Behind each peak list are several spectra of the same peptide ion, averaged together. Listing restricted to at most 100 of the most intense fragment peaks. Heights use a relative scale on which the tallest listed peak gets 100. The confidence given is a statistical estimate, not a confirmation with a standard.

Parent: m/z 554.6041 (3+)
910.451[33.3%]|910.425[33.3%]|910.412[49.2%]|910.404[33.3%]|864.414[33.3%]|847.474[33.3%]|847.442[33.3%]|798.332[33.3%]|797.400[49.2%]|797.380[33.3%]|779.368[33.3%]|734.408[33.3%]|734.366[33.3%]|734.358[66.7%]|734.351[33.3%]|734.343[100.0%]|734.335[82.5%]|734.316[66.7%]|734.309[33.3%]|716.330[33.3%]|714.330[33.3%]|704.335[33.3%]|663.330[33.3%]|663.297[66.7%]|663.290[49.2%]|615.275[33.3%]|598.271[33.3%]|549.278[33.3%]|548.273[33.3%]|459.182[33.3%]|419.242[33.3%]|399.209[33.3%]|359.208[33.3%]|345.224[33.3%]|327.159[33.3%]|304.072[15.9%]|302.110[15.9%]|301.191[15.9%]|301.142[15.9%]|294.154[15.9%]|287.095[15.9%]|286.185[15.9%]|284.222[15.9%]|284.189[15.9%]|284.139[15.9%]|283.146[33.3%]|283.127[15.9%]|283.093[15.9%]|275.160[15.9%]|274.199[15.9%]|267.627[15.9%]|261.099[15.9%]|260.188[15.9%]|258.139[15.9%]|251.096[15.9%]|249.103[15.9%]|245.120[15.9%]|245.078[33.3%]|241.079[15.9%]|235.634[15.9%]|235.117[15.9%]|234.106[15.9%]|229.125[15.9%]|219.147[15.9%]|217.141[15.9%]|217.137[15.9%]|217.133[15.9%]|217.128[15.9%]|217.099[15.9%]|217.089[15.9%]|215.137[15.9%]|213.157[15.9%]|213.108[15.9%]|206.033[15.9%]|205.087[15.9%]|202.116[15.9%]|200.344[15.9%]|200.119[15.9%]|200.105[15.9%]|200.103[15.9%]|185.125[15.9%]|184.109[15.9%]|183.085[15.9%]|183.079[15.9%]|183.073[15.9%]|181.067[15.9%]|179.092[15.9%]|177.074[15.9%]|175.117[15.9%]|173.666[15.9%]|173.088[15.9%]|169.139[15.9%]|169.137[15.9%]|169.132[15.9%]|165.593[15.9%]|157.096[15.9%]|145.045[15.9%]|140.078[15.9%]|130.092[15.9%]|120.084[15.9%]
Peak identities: y3-NH3 2+ 173.088; a2 202.116; y2-NH3 258.139; a3 301.191; y5 548.273; b6 615.275; y6 663.297; b7 714.330; y7-H2O 716.330; y7 734.335; b8-H2O 797.380; b9-H2O 910.451
Best hit: QTVNGDVTIADEGSQK
Reliability: probable
Modified residues: none
Formula: C67H112N20O29
Theoretical neutral mass: 1660.7904 Da

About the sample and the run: The analysed material came from Zea mays. Fragmentation by CID.